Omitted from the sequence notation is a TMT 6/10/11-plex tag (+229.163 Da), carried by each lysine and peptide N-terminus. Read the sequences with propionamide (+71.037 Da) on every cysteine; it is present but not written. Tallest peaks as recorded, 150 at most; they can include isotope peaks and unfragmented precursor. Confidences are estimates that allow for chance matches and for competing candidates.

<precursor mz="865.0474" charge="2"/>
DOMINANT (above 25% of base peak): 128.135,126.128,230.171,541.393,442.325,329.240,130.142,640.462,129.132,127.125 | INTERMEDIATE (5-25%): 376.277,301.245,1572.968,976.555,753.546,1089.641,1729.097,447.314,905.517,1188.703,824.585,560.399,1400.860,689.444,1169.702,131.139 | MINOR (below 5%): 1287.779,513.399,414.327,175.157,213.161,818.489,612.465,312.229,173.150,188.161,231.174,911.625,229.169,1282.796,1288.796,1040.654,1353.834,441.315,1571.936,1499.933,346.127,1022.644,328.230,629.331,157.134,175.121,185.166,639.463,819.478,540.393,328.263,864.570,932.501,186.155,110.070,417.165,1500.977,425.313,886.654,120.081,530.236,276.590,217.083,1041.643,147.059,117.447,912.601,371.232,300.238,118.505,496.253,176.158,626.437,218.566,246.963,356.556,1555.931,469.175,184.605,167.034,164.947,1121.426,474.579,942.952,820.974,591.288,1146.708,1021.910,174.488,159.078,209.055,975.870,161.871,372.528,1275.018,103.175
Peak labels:
- y1 +K, 376.277
- y2 +A, 447.314
- y3 +L, 560.399
- y4 +E, 689.444
- y5 +E, 818.489
- y6 +S, 905.517
- y7 +A, 976.555
- y8 +L, 1089.641
- y9 +V, 1188.703
- y10 +V, 1287.779
- y11 +L, 1400.860
- b1 +V, 329.240
- b2 +L, 442.325
- b3 +V, 541.393
- b4 +V, 640.462
- b5 +L, 753.546
- b6 +A, 824.585
- b7 +S, 911.625
- b8 +E, 1040.654
- b9 +E, 1169.702
- b10 +L, 1282.796
- b11 +A, 1353.834
- b8-H2O, 1022.644
- a1, 301.245
- a2, 414.327
- a3, 513.399
- a4, 612.465
- parent, 1729.097
- int. AS, 159.078
- int. LV-CO, 185.166
- int. LV, 213.161
- int. SE, 217.083
- int. LVV, 312.229
- int. SEE, 346.127
- int. VLAS, 371.232
- int. ASEE, 417.165
- int. LVVL, 425.313
- intact tag, 230.171
- tag reporter, 126.128
- tag reporter, 127.125
- tag reporter, 128.135
- tag reporter, 129.132
- tag reporter, 130.142
- tag reporter, 131.139
- intact tag M+1, 231.174
What it could be:
1. VLVVLASEELAK: confident, 99%
Modified residues: only the fixed ones
Chemical formula: C74[13C]8H143N15[15N]2O22
Calculated mass: 1728.0803 Da
Precursor mass error: -0.0 ppm
Share of listed intensity explained: 90%
Bonds covered: 11 of 11
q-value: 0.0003
Neutral mass: 1728.080 Da

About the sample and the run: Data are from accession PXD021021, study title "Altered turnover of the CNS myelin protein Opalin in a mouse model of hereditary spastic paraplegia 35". Organism of origin: Mus musculus. The study asks how loss of fatty acid 2-hydroxylase (FA2H), the cause of spastic paraplegia 35, changes the protein make-up of central nervous system myelin. Brain myelin from wild-type and FA2H knockout mice aged 6, 13 and 17 months was compared by TMT-labelled quantitative proteomics. Sample conditions: material: brain myelin; mixed conditions: wild type and FA2H knockout at 6, 13 and 17 months. Protein digestion was performed with trypsin. Instrument = LTQ Orbitrap Velos. Fragment m/z values are singly charged equivalents where a charge could be assigned, and as recorded otherwise.